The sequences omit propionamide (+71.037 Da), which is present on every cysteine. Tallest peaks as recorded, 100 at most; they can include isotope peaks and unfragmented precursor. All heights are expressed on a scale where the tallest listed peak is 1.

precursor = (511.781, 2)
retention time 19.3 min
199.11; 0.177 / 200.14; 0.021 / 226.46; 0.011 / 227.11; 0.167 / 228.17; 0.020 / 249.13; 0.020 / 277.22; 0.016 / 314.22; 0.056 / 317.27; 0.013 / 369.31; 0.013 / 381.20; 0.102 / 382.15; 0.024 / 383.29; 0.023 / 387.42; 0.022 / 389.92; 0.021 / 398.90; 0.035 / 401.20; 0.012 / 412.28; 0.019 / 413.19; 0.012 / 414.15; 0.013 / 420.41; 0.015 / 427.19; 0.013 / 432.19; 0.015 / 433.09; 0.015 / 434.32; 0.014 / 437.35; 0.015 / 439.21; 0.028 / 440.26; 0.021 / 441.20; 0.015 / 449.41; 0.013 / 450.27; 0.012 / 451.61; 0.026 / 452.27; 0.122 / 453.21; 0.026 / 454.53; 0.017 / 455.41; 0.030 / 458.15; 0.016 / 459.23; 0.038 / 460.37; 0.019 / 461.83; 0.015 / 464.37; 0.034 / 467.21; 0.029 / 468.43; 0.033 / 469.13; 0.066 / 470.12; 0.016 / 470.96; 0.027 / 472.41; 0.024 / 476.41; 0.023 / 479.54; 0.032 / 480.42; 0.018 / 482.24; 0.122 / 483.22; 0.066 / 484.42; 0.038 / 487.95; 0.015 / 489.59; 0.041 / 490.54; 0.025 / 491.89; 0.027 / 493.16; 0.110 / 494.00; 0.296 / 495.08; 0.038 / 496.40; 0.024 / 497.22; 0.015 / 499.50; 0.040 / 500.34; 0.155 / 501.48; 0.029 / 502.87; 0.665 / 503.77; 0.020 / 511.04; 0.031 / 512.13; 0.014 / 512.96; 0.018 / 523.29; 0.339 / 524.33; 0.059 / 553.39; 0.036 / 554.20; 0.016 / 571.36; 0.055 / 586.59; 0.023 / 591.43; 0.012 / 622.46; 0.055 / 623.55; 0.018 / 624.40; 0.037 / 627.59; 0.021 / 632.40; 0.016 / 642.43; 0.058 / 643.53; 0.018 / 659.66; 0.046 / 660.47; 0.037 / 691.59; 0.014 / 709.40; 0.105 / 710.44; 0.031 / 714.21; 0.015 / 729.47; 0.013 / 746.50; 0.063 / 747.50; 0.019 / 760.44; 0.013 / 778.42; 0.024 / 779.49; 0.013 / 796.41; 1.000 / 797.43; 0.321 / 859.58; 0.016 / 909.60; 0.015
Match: LISSVAASM(+15.99)K [99%]
Modifications: oxidation on M9; Calculated mass: 1021.5478 Da; Bond coverage: 5 of 9; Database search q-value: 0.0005; Observed mass: 1021.547 Da
Assignments:
m/z 796.41: y8
m/z 502.87: precursor-H2O++
m/z 523.29: y5
m/z 797.43: y8 isotope
m/z 199.11: a2
m/z 227.11: b2
m/z 500.34: b5
m/z 482.24: b5-H2O
m/z 452.27: y4
m/z 709.40: y7
m/z 381.20: y3
m/z 524.33: y5 isotope
m/z 642.43: b7
m/z 314.22: b3
m/z 571.36: b6
m/z 624.40: b7-H2O
m/z 553.39: b6-H2O
m/z 710.44: y7 isotope
m/z 501.48: b5 isotope
m/z 453.21: y4 isotope
m/z 382.15: y3 isotope
m/z 778.42: y8-H2O
m/z 643.53: b7 isotope
m/z 554.20: b6-H2O isotope
m/z 779.49: y8-H2O isotope

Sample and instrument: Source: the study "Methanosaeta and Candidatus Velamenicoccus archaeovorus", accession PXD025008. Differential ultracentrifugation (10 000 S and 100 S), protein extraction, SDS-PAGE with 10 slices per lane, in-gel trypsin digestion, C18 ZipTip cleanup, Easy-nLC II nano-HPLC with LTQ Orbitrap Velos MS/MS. Digested with trypsin. Spectra were acquired by CID fragmentation; the instrument was LTQ Orbitrap Velos. Fragment tolerance: 0.5 m/z.